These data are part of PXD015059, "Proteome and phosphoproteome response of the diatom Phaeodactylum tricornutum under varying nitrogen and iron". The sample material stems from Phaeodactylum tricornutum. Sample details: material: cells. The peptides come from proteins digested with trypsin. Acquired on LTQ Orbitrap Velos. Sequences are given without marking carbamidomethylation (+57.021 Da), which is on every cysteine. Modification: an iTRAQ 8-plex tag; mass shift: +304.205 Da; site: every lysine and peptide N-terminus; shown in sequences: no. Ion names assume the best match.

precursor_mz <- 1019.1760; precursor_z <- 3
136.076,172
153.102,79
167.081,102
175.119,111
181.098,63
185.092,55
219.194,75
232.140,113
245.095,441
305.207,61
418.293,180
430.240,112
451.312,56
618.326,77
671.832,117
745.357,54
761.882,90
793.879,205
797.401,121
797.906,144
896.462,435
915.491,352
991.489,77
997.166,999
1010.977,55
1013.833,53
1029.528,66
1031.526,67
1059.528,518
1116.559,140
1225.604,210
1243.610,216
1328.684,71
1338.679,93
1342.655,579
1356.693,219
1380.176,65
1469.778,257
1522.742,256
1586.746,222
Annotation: y1 at 175.12; y4 at 430.24; y6 at 618.33; y9 at 915.49; y10 at 1029.53; y11 at 1116.56; y13 at 1342.66; y13 2+ at 671.83; y14 2+ at 745.36; y15 at 1586.75; y15 2+ at 793.88; b1 at 418.29; b5 at 896.46; b6 at 1059.53; b8 at 1243.61; b9 at 1356.69; b10 at 1469.78; y15-CH4SO at 1522.74; y15-CH4SO 2+ at 761.88; b8-H2O at 1225.60; b9-H2O at 1338.68; a6 at 1031.53; internal-PS-H2O at 167.08; internal-PS at 185.09; internal-PM[Oxidation] at 245.10; imm(Y) at 136.08
Peptide candidates:
1. LSFEDYPSILPM[Oxidation]PESNPSLSTPSAR (almost certain)
PTMs: oxidation on M12
Calculated mass: 3054.5163 Da
Error: -3.3 ppm
Bond coverage: 14 of 24
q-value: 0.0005
Source protein: Uncharacterized protein (UNC18, B7FYE7)
Residues: 490-514
Organism: Phaeodactylum tricornutum